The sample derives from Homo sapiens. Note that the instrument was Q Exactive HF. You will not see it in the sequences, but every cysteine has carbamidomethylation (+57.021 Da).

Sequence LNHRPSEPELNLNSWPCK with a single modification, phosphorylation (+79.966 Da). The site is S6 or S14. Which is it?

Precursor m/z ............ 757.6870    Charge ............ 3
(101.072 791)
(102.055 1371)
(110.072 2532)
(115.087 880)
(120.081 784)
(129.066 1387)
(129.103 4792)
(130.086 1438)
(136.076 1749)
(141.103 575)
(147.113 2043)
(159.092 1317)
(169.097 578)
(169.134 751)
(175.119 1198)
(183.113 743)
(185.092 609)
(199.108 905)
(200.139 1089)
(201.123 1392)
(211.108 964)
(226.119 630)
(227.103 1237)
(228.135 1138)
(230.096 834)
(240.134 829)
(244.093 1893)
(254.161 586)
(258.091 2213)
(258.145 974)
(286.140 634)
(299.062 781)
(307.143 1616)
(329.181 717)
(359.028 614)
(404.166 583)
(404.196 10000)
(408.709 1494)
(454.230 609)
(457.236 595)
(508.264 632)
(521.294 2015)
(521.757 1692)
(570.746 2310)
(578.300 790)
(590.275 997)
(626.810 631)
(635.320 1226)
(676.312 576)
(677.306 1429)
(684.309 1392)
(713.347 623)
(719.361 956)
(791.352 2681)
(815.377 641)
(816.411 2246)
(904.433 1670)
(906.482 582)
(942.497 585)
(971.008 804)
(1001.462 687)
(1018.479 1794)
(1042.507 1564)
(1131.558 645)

S6 bears the modification, and the peptide is LNHRPS[+79.9663]EPELNLNSWPCK. Compatible with b9++ at 570.746, y6 at 791.352 and y8 at 1018.479: S6. Not compatible: S14.

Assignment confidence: near certain
Assignments: 102.055 E immonium | 110.072 H immonium | 129.103 y1-H2O | 130.086 y1-NH3 | 147.113 y1 | 159.092 W immonium | 199.108 int EP-CO | 200.139 a2 | 211.108 b2-NH3 | 227.103 int EP | 228.135 b2 | 230.096 int PC-CO | 254.161 int RP | 258.091 int PC | 307.143 y2 | 404.196 y3 | 408.709 b7-H3PO4++ | 454.230 int PELN | 457.236 b8-H3PO4++ | 521.294 b4 | 521.757 b9-H3PO4++ | 570.746 b9++ | 578.300 b10-H3PO4++ | 590.275 y4 | 635.320 b11-H3PO4++ | 677.306 y5 | 684.309 b11++ | 791.352 y6 | 816.411 b7-H3PO4 | 904.433 y7 | 1018.479 y8 | 1042.507 b9-H3PO4 | 1131.558 y9